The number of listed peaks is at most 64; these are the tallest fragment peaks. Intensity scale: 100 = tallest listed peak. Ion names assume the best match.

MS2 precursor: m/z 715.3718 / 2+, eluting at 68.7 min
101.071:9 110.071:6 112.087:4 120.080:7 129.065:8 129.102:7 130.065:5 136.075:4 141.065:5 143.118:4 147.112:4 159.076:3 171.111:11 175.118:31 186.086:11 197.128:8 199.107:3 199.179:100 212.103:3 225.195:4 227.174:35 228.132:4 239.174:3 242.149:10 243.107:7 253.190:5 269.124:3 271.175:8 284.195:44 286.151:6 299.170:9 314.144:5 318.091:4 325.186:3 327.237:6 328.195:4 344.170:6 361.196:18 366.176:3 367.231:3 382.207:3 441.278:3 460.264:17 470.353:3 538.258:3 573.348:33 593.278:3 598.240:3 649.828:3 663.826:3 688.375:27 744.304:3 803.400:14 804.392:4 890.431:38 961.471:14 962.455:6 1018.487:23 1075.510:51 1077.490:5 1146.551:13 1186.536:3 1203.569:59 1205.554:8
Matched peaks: 175.118 (y1 +R) | 361.196 (y2 +W) | 460.264 (y3 +V) | 573.348 (y4 +I) | 688.375 (y5 +D) | 803.400 (y6 +D) | 890.431 (y7 +S) | 961.471 (y8 +A) | 1018.487 (y9 +G) | 1075.510 (y10 +G) | 538.258 (y10^2+) | 1146.551 (y11 +A) | 1203.569 (y12 +G) | 227.174 (b2 +LL) | 284.195 (b3 +G) | 344.170 (y2-NH3) | 1186.536 (y12-NH3) | 593.278 (y12-H2O^2+) | 649.828 (y13-H2O^2+) | 199.179 (a2) | 101.071 (internal-GA-CO) | 129.065 (internal-GA) | 141.065 (internal-AS-H2O) | 143.118 (internal-LG-CO) | 159.076 (internal-AS) | 171.111 (internal-LG) | 186.086 (internal-GAG) | 242.149 (internal-LGA) | 243.107 (internal-GAGG) | 299.170 (internal-LGAG) | 318.091 (internal-SDD) | 112.087 (immonium R-NH3)
Possible sequences:
1) LLGAGGASDDIVWR: 99%
Modified residues: none
Bonds covered: 12 of 13
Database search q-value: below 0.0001
From protein: DUF5615 domain-containing protein (NITMOv2_3591, A0A0K2GGA5)
Location: 30-43
Taxon: Nitrospira moscoviensis
Precursor neutral mass: 1428.729 Da
Order taken from the database: none

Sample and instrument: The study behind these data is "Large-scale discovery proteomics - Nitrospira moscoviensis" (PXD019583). Organism: Nitrospira moscoviensis. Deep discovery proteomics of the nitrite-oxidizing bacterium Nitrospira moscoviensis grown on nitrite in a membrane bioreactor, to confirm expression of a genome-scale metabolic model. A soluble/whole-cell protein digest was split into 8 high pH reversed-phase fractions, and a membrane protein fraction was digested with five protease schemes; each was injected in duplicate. Sample conditions: run type: fraction series; strain: M-1; genome: NZ_CP011801.1; material: cells; medium: NOB mineral salts medium with nitrite; setting: membrane bioreactor, steady state; extract: soluble protein fraction, high pH reversed-phase fractionated; fraction: high pH fraction 6. Peptides were generated by digestion with trypsin. Mass spectrometer used: Q Exactive.